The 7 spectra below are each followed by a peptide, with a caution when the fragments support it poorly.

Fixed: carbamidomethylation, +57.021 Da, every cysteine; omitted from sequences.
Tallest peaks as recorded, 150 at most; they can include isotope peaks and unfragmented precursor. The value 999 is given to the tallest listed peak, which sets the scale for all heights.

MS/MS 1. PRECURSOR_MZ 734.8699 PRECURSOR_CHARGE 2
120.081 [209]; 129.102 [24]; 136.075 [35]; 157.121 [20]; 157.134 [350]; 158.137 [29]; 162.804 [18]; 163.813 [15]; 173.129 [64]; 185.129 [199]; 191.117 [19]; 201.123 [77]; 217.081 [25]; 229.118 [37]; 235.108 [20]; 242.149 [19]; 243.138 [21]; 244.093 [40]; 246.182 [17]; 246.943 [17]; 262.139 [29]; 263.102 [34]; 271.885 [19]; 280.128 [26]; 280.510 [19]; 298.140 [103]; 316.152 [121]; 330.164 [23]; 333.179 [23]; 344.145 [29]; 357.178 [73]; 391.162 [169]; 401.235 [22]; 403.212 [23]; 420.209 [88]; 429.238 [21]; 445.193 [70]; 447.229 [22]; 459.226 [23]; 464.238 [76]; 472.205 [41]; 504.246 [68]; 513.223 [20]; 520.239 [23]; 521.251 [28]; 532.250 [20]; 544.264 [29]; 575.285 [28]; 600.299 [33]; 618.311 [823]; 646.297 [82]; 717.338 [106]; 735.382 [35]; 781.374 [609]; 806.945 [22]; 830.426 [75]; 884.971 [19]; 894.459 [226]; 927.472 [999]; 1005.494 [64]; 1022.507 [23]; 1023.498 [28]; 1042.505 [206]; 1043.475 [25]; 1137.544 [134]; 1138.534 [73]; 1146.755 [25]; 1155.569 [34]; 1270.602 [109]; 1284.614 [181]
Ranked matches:
1. AIFN(deam)QLYPTSADK 95%
Peaks accounted for: 618.31 y6, 781.37 y7, 157.13 a2, 894.46 y8, 120.08 F immonium, 185.13 b2, 1284.61 y11, 391.16 int FN(deam)Q, 1137.54 y10, 316.15 y3-NH3, 420.21 y4, 357.18 int N(deam)QL, 504.25 int IFN(deam)Q, 1005.49 y9-NH3, 472.21 int PTSAD, 244.09 int N(deam)Q, 136.08 Y immonium, 263.10 int FN(deam), 600.30 y6-H2O, 158.14 a2 isotope, 262.14 y2, 575.29 b5, 521.25 y5, 129.10 y1-H2O, 1022.51 y9, 333.18 y3, 520.24 int N(deam)QLY, 447.23 b4, 235.11 int FN(deam)-CO, 242.15 int QL

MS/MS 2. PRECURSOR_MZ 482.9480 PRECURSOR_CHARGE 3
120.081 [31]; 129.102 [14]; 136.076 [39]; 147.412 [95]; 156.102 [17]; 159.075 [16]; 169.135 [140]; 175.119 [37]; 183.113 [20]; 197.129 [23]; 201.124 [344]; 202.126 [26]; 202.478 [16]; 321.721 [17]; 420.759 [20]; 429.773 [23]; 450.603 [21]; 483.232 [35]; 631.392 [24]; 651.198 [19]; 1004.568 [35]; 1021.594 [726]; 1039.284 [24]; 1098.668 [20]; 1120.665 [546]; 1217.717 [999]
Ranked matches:
1. DLPVYARPVFIR with an M+1 precursor 50%
2. DLPVYARPVFLR with an M+1 precursor 50%
Peaks accounted for (best match): 1217.72 y10, 1021.59 y8, 1120.67 y9, 201.12 a2, 169.14 int PV-CO, 136.08 Y immonium, 175.12 y1, 1004.57 y8-NH3, 120.08 F immonium, 202.13 a2 isotope, 631.39 y5, 197.13 int PV, 429.77 y7++

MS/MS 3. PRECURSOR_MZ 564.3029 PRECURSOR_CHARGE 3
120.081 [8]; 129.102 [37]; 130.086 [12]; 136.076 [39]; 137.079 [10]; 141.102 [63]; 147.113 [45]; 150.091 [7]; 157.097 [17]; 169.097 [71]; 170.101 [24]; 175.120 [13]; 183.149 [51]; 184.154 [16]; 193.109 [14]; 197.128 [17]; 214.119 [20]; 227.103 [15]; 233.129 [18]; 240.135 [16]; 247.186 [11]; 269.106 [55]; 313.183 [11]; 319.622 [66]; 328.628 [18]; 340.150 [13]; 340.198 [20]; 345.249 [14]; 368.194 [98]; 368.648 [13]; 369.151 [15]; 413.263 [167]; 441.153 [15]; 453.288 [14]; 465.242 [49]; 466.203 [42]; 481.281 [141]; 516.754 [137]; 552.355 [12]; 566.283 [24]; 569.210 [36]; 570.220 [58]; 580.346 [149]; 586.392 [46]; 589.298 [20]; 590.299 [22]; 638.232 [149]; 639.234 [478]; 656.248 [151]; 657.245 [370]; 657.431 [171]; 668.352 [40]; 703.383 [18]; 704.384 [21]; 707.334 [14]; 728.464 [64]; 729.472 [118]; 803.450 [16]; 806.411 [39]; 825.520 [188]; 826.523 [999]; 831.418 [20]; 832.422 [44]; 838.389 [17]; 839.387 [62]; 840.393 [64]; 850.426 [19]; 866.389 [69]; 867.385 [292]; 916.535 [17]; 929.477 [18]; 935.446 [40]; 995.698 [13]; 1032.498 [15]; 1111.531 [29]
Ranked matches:
1. HMN(deam)GQSPIPAAGAIVVK 95%
Peaks accounted for: 825.52 y9, 657.43 y7, 413.26 y9++, 656.25 b6, 638.23 b6-H2O, 481.28 int PAAGAI, 368.19 int PAAGA, 866.39 b8, 319.62 b6-H2O++, 728.46 y8, 269.11 b2, 586.39 y6, 147.11 y1, 129.10 y1-H2O, 569.21 b5, 703.38 y15-NH3++, 328.63 b6++, 838.39 a8, 240.14 int PAA, 441.15 b4, 345.25 y3, 130.09 y1-NH3

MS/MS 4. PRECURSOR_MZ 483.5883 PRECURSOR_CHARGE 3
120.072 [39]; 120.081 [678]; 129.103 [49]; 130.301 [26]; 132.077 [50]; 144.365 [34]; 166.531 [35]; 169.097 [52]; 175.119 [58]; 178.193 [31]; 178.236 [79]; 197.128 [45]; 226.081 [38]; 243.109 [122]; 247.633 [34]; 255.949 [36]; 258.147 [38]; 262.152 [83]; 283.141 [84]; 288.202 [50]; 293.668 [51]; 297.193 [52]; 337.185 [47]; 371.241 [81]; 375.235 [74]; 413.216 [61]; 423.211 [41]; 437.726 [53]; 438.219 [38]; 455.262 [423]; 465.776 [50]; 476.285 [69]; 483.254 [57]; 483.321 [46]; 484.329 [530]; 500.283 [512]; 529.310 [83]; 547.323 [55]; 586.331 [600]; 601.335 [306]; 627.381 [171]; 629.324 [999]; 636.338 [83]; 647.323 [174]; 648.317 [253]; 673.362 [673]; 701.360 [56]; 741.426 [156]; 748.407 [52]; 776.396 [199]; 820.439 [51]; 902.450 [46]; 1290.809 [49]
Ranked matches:
1. RTLEEFS(-h2o)GATISR 25%
2. RTLEEFSGAT(-h2o)ISR 20%
Peaks accounted for (best match): 629.32 b5, 120.08 F immonium, 673.36 y7, 586.33 y6-H2O, 500.28 b4, 601.34 a5, 776.40 b6, 529.31 y5-H2O, 262.15 y2, 371.24 b3, 375.24 y3, 476.29 y4, 175.12 y1, 547.32 y5, 820.44 y8, 293.67 y6-H2O++, 337.19 y7++, 902.45 b8, 423.21 b7++

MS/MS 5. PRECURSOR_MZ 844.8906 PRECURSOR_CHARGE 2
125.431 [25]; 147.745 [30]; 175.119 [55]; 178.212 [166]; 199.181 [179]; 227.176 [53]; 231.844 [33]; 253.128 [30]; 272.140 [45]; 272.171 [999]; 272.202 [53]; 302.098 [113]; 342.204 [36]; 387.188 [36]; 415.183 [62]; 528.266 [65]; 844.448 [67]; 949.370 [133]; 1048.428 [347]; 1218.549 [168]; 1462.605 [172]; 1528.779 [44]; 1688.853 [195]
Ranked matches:
1. LIDEGIVNDW(diox)DDPR 85%
Peaks accounted for: 272.17 y2, 1048.43 y8, 199.18 a2, 1462.61 y12, 1218.55 y10, 949.37 y7, 302.10 int DEG, 528.27 b5, 415.18 int IDEG, 175.12 y1, 227.18 b2, 342.20 b3

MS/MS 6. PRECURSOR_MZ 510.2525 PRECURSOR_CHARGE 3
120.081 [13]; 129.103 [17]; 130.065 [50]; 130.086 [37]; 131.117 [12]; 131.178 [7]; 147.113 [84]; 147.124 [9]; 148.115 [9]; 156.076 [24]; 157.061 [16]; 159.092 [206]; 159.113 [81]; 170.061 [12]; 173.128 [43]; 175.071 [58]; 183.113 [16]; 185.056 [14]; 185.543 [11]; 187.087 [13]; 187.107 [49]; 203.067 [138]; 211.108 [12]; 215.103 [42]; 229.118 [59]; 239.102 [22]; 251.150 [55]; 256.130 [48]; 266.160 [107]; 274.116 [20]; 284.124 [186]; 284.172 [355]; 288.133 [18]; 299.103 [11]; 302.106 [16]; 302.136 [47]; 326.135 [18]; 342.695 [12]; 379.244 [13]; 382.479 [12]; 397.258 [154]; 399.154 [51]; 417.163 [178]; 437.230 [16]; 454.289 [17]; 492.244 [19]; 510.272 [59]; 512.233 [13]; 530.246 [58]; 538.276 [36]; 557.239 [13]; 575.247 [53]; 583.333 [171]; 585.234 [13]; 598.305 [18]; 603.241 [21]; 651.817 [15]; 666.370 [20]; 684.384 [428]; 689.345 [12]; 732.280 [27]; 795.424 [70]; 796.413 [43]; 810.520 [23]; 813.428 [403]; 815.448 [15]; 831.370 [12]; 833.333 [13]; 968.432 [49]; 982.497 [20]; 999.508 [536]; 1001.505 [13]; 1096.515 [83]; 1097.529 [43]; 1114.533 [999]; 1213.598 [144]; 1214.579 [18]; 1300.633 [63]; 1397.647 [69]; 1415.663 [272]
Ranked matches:
1. LN(deam)SVDWETWLHK 98%
Peaks accounted for: 1114.53 y8, 999.51 y7, 684.38 y5, 813.43 y6, 284.17 y2, 1415.66 y11, 159.09 W immonium, 284.12 int N(deam)SV-H2O, 417.16 int N(deam)SVD, 583.33 y4, 397.26 y3, 1213.60 y9, 203.07 int N(deam)S, 266.16 y2-H2O, 147.11 y1, 1096.52 y8-H2O, 159.11 int SV-CO, 795.42 y6-H2O, 1397.65 y11-H2O, 1300.63 y10, 229.12 b2, 530.25 b5, 175.07 int N(deam)S-CO, 251.15 int LH, 187.11 int SV, 302.14 int N(deam)SV, 215.10 int VD, 130.09 y1-NH3, 538.28 int TWLH, 666.37 y5-H2O, 288.13 int TW, 598.31 y9-H2O++, 129.10 y1-H2O, 437.23 int WLH, 185.06 int N(deam)S-H2O, 379.24 y3-H2O, 512.23 b5-H2O, 342.70 y5++, 211.11 b2-H2O, 148.12 y1 isotope

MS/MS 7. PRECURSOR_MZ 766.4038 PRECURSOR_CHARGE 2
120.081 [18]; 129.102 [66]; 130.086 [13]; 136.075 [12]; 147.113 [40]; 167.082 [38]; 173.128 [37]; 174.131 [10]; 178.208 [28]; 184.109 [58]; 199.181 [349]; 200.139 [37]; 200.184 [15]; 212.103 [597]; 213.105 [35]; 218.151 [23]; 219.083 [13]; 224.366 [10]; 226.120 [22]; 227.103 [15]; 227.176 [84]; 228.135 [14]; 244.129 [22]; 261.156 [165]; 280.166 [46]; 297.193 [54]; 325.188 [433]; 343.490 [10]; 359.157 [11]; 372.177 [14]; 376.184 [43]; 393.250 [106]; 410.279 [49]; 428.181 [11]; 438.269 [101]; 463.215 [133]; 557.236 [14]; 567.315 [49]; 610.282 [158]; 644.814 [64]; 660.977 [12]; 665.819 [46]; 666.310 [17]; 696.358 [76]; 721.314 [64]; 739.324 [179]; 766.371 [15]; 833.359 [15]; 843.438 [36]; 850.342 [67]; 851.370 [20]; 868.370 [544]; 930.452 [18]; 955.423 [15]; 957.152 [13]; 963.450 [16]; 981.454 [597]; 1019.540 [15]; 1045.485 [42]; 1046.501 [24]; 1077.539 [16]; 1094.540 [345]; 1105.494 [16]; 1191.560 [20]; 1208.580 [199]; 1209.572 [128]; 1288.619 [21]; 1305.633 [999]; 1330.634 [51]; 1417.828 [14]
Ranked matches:
1. IIPNIIEEFSN(deam)NK 98%
Peaks accounted for: 1305.63 y11, 212.10 int PN, 981.45 y8, 868.37 y7, 325.19 int IPN, 199.18 a2, 1094.54 y9, 1208.58 y10, 739.32 y6, 261.16 y2, 610.28 y5, 463.22 y4, 438.27 b4, 227.18 b2, 696.36 int PNIIEE, 129.10 y1-H2O, 721.31 y6-H2O, 644.81 y11-NH3++, 184.11 int PN-CO, 567.32 int PNIIE, 410.28 a4, 376.18 y3, 147.11 y1, 200.14 int NI-CO, 213.11 int PN isotope, 244.13 y2-NH3, 1288.62 y11-NH3, 1191.56 y10-NH3, 120.08 F immonium, 963.45 y8-H2O, 200.18 a2 isotope, 372.18 int IEE, 228.14 int NI, 130.09 y1-NH3, 359.16 y3-NH3

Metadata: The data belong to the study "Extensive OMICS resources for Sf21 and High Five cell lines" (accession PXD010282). Organisms in this study: Spodoptera frugiperda and Trichoplusia ni. The sample was digested using trypsin. Note that fragments of known charge are reported as if singly charged.